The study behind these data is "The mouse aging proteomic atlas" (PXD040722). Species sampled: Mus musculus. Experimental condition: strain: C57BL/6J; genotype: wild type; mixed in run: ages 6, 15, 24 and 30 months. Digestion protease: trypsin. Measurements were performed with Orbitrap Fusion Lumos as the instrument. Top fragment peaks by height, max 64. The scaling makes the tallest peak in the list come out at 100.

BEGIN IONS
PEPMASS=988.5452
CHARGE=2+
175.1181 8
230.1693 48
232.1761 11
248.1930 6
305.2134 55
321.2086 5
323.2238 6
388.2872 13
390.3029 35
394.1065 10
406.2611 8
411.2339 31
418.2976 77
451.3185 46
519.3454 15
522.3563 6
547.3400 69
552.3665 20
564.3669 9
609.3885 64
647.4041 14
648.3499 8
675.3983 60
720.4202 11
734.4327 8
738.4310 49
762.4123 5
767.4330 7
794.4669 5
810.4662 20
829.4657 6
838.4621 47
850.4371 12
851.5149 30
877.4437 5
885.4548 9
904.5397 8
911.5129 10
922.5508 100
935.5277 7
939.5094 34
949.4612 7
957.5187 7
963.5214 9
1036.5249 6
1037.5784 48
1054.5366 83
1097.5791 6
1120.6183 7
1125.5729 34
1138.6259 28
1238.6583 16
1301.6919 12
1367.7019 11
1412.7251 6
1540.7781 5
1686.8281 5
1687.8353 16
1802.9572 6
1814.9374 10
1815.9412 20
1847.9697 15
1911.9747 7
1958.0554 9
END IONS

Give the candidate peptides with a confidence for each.
(+304.21)-LEQYTN(+0.98)AIEGTK(+304.21)
Assignment confidence: near certain, 99%

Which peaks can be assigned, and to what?
922.5508 [y6] | 1054.5366 [b6] | 418.2976 [b1] | 547.3400 [b2] | 609.3885 [y3] | 675.3983 [b3] | 305.2134 [whole tag] | 738.4310 [y4] | 1037.5784 [y7] | 838.4621 [b4] | 451.3185 [y1] | 390.3029 [a1] | 1125.5729 [b7] | 939.5094 [b5] | 851.5149 [y5] | 1138.6259 [y8] | 810.4662 [a4] | 552.3665 [y2] | 1238.6583 [b8] | 519.3454 [a2] | 647.4041 [a3] | 1301.6919 [y9] | 720.4202 [y4-H2O] | 1367.7019 [b9] | 911.5129 [a5] | 904.5397 [y6-H2O] | 1120.6183 [y8-H2O] | 1097.5791 [a7] | 1412.7251 [y10-NH3] | 1036.5249 [b6-H2O] | 1540.7781 [y11-H2O]

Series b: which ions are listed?
b1, b2, b3, b4, b5, b6, b7, b8 and b9.